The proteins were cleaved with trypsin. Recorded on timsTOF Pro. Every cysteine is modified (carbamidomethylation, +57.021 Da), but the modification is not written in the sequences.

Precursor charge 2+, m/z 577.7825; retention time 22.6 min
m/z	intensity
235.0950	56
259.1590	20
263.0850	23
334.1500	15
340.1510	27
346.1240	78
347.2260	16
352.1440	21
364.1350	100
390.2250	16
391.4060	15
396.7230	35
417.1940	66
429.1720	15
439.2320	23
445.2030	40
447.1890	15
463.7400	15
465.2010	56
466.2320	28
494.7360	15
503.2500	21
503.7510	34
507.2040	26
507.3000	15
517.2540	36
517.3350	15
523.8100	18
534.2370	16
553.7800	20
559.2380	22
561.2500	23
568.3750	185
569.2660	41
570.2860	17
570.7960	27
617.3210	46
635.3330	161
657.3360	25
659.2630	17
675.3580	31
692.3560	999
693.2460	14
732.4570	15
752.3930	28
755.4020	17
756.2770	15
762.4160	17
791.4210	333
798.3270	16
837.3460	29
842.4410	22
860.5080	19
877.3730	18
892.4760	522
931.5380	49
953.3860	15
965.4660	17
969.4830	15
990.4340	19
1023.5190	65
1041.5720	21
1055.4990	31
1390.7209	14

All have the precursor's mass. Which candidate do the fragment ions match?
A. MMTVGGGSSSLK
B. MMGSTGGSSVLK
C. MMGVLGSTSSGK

A
Series b and y, matched ions: 8 for A, 3 for B and 3 for C.

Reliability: confident, 99%
Fragment ions: 235.10: a2; 263.09: b2; 346.12: b3-H2O; 347.23: y3; 364.14: b3; 503.25: y11-H2O^2+; 503.75: y11-NH3^2+; 559.24: b6-H2O; 569.27: precursor-NH3^2+; 617.32: y7-H2O; 635.33: y7; 692.36: y8; 791.42: y9; 892.48: y10; 990.43: b11-H2O; 1023.52: y11